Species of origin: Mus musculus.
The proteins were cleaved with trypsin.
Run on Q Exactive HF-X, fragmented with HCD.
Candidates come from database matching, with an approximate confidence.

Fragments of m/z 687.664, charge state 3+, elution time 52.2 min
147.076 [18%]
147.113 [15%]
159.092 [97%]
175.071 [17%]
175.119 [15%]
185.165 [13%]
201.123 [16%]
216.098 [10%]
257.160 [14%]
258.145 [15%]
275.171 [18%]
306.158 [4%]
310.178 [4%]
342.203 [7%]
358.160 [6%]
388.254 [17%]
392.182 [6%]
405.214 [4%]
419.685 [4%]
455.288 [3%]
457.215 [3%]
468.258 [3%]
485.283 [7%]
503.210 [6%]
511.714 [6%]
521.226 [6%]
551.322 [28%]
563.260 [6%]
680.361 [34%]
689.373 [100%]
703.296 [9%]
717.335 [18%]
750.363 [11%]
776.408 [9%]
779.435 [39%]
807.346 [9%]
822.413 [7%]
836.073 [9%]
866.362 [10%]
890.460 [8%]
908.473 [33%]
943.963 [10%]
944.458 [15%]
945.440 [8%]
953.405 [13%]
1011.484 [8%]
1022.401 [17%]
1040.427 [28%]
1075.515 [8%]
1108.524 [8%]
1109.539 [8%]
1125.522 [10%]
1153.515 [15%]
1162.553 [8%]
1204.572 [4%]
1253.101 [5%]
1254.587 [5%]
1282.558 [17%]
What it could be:
1) SSDQERYSSLEVEYLQK | secure
Calculated mass: 2059.9698 Da
Bond coverage: 13 of 16
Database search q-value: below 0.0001
Taxon: Mus musculus
Residues the ladder does not order: D3-Q4, E5-R6
Labelled peaks:
  147.113 y1 +K
  275.171 y2 +Q
  388.254 y3 +L
  551.322 y4 +Y
  680.361 y5 +E
  779.435 y6 +V
  908.473 y7 +E
  822.413 y13++
  943.963 y15++ +DQ
  175.071 b2 +SS
  703.296 b6
  866.362 b7 +Y
  953.405 b8 +S
  1040.427 b9 +S
  1153.515 b10 +L
  1282.558 b11 +E
  257.160 y2-H2O
  258.145 y2-NH3
  890.460 y7-H2O
  1022.401 b9-H2O
  511.714 b9-H2O++
  147.076 a2
  1125.522 a10
  201.123 int SL
  342.203 int LEV
  358.160 int EVE
  392.182 int VEY
  405.214 int YLQ
  521.226 int EVEY
  944.458 y15++ iso1